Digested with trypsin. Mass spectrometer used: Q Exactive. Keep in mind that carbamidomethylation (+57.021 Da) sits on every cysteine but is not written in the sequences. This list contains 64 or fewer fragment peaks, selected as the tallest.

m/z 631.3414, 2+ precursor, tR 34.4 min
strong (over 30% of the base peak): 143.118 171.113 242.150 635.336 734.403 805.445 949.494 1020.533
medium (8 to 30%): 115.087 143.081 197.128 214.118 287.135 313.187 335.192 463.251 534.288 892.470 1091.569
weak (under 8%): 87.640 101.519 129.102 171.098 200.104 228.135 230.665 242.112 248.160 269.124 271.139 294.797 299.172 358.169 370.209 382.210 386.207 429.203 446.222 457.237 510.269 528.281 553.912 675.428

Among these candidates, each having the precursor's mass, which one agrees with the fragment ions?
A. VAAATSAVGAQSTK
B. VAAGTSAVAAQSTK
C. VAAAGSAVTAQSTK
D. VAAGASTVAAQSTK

C.

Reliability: firm
Peak annotations:
171.11: b2
949.49: y10
242.15: b3
635.34: y6
143.12: a2
734.40: y7
1020.53: y11
805.45: y8
1091.57: y12
143.08: int(AA)
534.29: y5
892.47: y9
335.19: y3
115.09: int(AA-CO)
214.12: int(AAA)
313.19: b4
287.14: int(AQS)
463.25: y4
510.27: b7-H2O
248.16: y2
271.14: int(AAAG)
528.28: b7
457.24: b6
129.10: y1-H2O
446.22: y4-NH3
370.21: b5
269.12: int(AQS-H2O)
200.10: int(AQ)